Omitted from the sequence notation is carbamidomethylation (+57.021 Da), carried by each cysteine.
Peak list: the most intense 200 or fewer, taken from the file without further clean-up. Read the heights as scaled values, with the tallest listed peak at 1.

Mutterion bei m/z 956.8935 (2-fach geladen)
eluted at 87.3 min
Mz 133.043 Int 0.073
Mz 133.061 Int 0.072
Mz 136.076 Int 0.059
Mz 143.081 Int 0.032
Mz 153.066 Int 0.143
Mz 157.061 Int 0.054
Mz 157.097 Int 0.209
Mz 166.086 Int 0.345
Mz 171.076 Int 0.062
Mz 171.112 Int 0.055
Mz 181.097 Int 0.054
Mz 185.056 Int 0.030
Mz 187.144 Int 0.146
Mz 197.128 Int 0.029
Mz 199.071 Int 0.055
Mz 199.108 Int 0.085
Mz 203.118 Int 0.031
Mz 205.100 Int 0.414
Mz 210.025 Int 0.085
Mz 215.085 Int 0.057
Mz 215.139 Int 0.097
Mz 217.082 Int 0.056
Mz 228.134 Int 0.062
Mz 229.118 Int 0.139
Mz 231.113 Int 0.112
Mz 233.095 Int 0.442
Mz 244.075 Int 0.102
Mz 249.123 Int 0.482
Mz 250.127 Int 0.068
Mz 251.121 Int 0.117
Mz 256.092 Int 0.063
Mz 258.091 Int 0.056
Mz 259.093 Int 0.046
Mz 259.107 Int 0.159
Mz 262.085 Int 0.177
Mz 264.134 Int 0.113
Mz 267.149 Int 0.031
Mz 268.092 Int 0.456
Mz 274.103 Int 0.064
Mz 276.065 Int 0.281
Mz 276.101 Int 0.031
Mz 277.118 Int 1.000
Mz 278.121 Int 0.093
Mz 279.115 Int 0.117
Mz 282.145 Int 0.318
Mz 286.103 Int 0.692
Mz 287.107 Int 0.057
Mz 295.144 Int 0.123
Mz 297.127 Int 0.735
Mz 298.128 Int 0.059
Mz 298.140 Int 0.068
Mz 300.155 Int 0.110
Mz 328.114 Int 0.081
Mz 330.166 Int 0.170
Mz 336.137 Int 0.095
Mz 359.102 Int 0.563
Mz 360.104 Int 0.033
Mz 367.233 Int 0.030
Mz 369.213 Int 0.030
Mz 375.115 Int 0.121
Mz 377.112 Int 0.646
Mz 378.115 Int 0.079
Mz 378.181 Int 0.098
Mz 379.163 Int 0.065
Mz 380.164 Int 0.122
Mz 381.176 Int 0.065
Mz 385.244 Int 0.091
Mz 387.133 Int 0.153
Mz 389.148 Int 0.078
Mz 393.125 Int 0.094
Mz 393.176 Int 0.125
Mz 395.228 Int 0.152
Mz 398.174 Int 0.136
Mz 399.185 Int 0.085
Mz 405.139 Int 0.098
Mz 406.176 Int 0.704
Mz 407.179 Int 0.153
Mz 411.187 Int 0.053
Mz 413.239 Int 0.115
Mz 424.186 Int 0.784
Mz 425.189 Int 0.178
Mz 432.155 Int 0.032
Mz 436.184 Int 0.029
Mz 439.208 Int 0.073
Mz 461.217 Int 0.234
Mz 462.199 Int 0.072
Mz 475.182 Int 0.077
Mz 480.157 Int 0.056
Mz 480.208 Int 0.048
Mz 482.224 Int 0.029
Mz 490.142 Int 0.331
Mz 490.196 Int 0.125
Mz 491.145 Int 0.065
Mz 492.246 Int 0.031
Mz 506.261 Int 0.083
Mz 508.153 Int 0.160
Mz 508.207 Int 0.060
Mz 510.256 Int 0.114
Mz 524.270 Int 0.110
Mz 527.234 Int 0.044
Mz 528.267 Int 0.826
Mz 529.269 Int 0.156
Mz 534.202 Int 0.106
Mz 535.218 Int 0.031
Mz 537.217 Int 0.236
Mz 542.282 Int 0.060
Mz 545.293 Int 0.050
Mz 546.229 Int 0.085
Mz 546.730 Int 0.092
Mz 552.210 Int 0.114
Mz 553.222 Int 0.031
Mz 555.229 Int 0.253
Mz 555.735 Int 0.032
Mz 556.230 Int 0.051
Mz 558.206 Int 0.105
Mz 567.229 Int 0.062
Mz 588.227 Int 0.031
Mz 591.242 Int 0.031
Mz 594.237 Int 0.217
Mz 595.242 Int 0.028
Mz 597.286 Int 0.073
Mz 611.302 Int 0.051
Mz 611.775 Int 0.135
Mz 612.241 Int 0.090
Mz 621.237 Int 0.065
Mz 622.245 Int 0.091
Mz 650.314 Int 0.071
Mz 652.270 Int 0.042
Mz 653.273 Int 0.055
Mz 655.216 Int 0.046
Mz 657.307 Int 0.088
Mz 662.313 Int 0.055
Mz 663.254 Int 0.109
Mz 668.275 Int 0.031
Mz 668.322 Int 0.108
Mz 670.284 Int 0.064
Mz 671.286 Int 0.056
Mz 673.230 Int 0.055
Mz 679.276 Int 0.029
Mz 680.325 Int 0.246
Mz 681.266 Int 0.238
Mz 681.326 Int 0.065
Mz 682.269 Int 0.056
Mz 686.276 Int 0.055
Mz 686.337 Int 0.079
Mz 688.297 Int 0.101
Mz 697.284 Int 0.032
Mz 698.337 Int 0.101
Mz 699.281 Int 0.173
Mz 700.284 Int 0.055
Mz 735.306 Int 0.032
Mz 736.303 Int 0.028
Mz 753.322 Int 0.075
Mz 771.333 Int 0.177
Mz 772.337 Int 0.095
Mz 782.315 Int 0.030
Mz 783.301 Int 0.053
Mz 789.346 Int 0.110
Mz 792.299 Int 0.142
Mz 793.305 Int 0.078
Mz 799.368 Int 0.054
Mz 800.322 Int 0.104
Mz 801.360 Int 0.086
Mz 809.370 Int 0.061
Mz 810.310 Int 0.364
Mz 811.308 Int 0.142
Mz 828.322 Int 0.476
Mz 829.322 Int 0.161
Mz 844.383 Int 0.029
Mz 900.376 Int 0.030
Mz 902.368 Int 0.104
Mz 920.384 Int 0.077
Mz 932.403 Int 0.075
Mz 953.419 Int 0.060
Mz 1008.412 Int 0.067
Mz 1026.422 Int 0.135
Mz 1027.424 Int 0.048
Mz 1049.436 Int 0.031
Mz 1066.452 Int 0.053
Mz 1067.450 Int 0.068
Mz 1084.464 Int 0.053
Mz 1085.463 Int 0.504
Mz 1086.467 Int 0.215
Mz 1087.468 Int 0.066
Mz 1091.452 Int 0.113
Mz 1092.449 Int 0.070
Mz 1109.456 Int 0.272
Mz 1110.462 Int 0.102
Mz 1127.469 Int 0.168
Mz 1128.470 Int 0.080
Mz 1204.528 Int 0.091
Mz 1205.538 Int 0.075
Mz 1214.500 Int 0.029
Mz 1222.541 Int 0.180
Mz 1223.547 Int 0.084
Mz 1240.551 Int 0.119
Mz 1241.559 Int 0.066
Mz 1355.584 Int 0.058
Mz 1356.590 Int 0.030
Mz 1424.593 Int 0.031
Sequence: EFFM(+15.99)GAEPTTIDCTMF - 0.99
Modified residues: oxidation on M4 | Chemical formula: C84H121N17O28S3 | Intensity explained: 51% | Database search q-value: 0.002 | Protein match: Failed axon connections protein (PLOB_00025530, A0ABN8NQE3) | Position in protein: 244-259 | Neutral mass: 1911.772 Da | Cleavage: one end was not made by the enzyme
Matched peaks:
- 277.118: b2
- 528.267: int PTTID
- 424.186: b3
- 297.127: y2
- 406.176: b3-18
- 377.112: int DCT
- 359.102: int DCT-18
- 1085.463: y9
- 249.123: a2
- 828.322: b7
- 810.310: b7-18
- 166.086: y1
- 282.145: int PTT-18
- 1109.456: b10-18
- 681.266: b6-18
- 1086.467: y9 isotope
- 1222.541: b11-18
- 425.189: b3 isotope
- 699.281: b6
- 330.166: int TID
- 1127.469: b10
- 829.322: b7 isotope
- 508.153: int DCTM
- 259.107: b2-18
- 529.269: int PTTID isotope
- 407.179: b3-18 isotope
- 811.308: b7-18 isotope
- 398.174: y3
- 1026.422: b9
- 490.196: int TIDC
- 380.164: y3-18
- 375.115: int CTM-18
- 1240.551: b11
- 279.115: y2-18
- 413.239: int PTTI
- 300.155: int PTT
- 558.206: y4
- 800.322: a7
- 1110.462: b10-18 isotope
- 688.297: int PTTIDC
- 393.125: int CTM
- 278.121: b2 isotope
- 399.185: int AEPT
- 1223.547: b11-18 isotope
- 1128.470: b10 isotope
- 378.115: int DCT isotope
- 389.148: int IDC
- 133.043: imm. C(cam)
- 298.140: int AEP
- 1067.450: y9-18
- 250.127: a2 isotope
- 1008.412: b9-18
- 1087.468: y9 2nd isotope
- 1241.559: b11 isotope
- 298.128: y2 isotope
- 1355.584: b12
- 671.286: a6
- 682.269: b6-18 isotope
- 700.284: b6 isotope
- 673.230: y5
- 1027.424: b9 isotope
- 655.216: y5-18
- 360.104: int DCT-18 isotope
- 276.101: int M(+15.99)GA
- 1356.590: b12 isotope
- 1214.500: y10

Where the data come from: The biological material was derived from Porites lobata. Conditions of this sample: material: coral fragment; extract: host S9 post-mitochondrial protein fraction, tryptic digest. Proteolytic enzyme: trypsin. Acquisition details: instrument Q Exactive, fragmentation HCD.